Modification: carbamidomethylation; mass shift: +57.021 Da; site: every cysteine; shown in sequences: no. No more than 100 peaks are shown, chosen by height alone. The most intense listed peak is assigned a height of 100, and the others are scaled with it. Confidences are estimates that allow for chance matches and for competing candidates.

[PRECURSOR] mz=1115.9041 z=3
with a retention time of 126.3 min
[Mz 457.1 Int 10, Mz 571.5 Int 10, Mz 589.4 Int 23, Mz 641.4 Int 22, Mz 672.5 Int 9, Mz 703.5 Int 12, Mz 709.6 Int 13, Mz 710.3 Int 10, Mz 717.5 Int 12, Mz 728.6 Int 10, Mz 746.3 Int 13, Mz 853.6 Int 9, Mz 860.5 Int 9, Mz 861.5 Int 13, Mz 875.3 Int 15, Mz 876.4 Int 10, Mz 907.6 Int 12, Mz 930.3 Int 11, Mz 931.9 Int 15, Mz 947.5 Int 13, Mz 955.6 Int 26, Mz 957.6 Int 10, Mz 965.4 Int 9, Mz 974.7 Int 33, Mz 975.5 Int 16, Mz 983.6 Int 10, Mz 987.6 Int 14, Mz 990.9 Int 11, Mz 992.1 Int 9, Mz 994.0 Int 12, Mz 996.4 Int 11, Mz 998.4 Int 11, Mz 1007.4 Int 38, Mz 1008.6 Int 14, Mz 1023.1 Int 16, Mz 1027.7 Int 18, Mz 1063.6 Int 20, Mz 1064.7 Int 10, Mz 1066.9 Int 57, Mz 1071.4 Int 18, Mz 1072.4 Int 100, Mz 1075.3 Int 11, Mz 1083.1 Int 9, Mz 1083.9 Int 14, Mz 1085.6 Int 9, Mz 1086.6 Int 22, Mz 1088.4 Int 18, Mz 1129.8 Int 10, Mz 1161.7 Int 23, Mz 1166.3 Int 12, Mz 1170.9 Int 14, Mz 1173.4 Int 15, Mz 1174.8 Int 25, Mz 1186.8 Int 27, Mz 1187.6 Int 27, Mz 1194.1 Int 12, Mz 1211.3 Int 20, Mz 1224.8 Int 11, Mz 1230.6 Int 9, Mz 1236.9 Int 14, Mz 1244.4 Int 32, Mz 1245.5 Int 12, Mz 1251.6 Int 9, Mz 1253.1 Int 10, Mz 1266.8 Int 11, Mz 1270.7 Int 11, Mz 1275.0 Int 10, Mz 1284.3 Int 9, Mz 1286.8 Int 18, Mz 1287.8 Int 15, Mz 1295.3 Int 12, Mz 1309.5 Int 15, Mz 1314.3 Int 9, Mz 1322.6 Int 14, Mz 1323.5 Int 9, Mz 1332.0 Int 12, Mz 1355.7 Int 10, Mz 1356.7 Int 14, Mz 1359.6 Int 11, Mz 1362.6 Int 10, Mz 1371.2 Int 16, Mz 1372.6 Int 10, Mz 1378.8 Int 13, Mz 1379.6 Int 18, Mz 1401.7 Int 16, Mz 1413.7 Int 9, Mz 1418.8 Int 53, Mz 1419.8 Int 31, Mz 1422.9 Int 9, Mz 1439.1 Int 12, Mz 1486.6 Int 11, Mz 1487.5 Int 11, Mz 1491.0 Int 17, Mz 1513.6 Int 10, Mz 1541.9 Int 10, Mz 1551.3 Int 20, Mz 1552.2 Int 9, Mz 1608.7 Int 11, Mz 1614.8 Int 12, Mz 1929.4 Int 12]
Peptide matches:
  DAAKALASFVNGPIEEQDAPSQVFSAISKQLN	99%
Mods: none
Calculated monoisotopic mass: 3344.6888 Da
Precursor mass error: +0.5 ppm
Protein match: Elongation factor 3 (tef3, O94489)
Residues: 31-62
Organism: Schizosaccharomyces pombe
Measured neutral mass: 3344.690 Da
Order taken from the database: D1-A5, L6-A7, S8-V10, G12-I14, E16-A19, P20-V23, S25-A26, K29-N32
Peak labels:
  457.1 b5
  589.4 y5
  641.4 b7
  860.5 y8
  931.9 y17 2+
  955.6 b19-H2O 2+
  957.6 b10-NH3
  974.7 b10
  975.5 b10 isotope
  1007.4 y9
  1008.6 y9 isotope
  1129.8 y21 2+
  1186.8 y22 2+
  1322.6 b26 2+
  1355.7 b14
  1418.8 y13
  1419.8 y13 isotope
  1422.9 b28 2+

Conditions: Origin (species): Schizosaccharomyces pombe OY26. The protease used was Asp-N. Precursors were fragmented using CID; instrument: LTQ Orbitrap Elite. Low-resolution MS/MS; allow 0.5 m/z on fragment masses.